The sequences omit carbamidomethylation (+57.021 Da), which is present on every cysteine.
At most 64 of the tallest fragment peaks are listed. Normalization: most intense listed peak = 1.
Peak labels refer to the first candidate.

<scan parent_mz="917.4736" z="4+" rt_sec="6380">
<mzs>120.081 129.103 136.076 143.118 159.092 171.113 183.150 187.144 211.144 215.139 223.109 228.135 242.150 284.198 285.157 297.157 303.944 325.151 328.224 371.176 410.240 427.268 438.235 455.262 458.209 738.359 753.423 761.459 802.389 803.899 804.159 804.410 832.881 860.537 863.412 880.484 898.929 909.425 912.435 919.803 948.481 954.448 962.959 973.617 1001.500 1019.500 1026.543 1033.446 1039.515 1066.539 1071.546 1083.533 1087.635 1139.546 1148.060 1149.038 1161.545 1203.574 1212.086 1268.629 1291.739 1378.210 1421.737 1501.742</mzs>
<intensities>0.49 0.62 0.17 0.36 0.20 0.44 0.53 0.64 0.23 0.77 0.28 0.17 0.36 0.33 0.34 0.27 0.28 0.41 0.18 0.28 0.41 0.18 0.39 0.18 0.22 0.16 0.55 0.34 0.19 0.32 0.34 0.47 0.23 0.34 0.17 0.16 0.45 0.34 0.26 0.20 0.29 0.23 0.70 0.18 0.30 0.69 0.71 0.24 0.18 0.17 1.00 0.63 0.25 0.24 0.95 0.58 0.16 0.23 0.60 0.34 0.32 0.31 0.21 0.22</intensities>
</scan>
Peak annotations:
120.08 → imm(F)
129.10 → y1-18
136.08 → imm(Y)
143.12 → a2
159.09 → imm(W)
171.11 → b2
284.20 → b3
285.16 → internal-LGN
371.18 → internal-PIC
427.27 → a5
438.24 → b5-17
455.26 → b5
458.21 → internal-PICS
753.42 → y14^2
761.46 → y7
860.54 → y8
973.62 → y9
1001.50 → y27^3
1026.54 → y20^2
1071.55 → y29^3
1087.64 → y10
1291.74 → y12
1378.21 → y25^2
1421.74 → y26^2
1501.74 → y27^2
Top hit: GLLGNPICSPEYWKPSTFGGDVGFNLVNTASLKK (0.90)
Mods: only the fixed ones; Monoisotopic mass: 3665.8552 Da; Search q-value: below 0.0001; Stretches of unproven order: G1-L2, G4-N5, P6-I7, P10-K14, P15-G20, D21-V22, G23-F24, N28-K34

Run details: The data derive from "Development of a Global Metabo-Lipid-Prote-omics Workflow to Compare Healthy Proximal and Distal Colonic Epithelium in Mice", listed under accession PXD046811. The specimen is from Mus musculus. The sample: genotype: wild type; health: healthy. Enzyme: trypsin. Acquisition details: instrument Q Exactive HF-X, fragmentation HCD.